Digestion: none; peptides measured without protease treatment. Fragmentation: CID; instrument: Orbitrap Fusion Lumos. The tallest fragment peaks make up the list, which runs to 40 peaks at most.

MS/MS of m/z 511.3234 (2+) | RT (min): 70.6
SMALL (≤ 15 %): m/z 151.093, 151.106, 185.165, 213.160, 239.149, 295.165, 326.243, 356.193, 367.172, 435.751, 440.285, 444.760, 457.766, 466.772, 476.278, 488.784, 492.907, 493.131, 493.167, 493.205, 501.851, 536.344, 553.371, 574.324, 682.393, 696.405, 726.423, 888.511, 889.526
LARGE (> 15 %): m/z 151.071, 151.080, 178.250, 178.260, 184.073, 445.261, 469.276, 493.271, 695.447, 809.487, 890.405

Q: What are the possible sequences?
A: LVINIIHSL (0.99)

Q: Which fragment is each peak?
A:
m/z 809.487: y7
m/z 469.276: y4
m/z 696.405: y6
m/z 213.160: b2
m/z 553.371: b5
m/z 356.193: y3
m/z 185.165: a2
m/z 326.243: b3
m/z 536.344: b5-17
m/z 440.285: b4

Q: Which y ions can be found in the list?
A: y3, y4, y6 and y7.